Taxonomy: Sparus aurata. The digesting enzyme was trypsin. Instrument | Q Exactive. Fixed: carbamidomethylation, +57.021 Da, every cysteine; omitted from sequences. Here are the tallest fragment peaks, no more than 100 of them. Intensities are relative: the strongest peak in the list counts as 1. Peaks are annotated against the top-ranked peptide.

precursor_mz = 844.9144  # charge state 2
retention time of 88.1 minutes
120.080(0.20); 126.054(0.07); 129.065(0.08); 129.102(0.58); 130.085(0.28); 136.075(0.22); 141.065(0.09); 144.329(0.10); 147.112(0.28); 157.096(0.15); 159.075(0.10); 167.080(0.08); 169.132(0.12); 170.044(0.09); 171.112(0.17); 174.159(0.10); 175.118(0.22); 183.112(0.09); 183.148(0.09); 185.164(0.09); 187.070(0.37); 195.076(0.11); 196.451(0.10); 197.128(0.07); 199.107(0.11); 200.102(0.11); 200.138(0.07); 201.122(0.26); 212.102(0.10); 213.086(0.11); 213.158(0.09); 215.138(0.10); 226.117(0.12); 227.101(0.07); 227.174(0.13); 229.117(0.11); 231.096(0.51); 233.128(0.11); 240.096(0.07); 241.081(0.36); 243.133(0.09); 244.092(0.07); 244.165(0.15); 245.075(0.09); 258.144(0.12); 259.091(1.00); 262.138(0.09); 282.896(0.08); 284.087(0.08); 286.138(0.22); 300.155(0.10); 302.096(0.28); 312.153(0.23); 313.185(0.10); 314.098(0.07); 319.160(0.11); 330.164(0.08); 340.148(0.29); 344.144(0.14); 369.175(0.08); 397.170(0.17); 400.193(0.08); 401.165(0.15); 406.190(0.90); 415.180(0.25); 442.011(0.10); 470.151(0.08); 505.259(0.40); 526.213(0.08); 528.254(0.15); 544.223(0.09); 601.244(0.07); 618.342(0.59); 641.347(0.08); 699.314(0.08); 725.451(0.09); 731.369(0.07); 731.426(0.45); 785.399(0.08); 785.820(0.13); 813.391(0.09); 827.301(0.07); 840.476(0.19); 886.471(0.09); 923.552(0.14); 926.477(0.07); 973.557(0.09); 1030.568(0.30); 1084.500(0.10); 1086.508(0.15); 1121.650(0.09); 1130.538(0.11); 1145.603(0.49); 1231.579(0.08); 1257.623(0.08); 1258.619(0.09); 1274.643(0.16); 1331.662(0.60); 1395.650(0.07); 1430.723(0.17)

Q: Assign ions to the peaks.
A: 129.102 y1-H2O | 130.085 y1-NH3 | 147.112 y1 | 157.096 internal VG | 159.075 internal GE-CO | 185.164 internal LV-CO | 187.070 internal GE | 201.122 internal EV-CO | 213.158 internal LV | 215.138 internal EI-CO | 227.174 internal II | 229.117 internal EV | 231.096 a2 | 241.081 b2-H2O | 243.133 internal EI | 245.075 internal ED | 259.091 b2 | 262.138 y2 | 284.087 internal GED-H2O | 286.138 internal EVG | 300.155 internal GEI | 302.096 internal GED | 319.160 y3 | 330.164 a3 | 340.148 b3-H2O | 397.170 b4-H2O | 401.165 internal VGED | 406.190 y4 | 415.180 b4 | 505.259 y5 | 526.213 b5-H2O | 544.223 b5 | 618.342 y6 | 731.426 y7 | 827.301 b8-H2O | 973.557 y9 | 1030.568 y10 | 1145.603 y11 | 1257.623 y12-NH3 | 1258.619 y12-NH3 iso1 | 1274.643 y12 | 1331.662 y13 | 1430.723 y14

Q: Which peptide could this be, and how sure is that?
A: EEVGEDGEIILVSGDK, probability 99%
Another precursor seems to contribute: RQDQPGQTDDLASPTPTPLASLPK (3+), giving 244.165 y2 | 400.193 b3 | 528.254 b4 | 725.451 y7 | 923.552 y9 | 1121.650 y11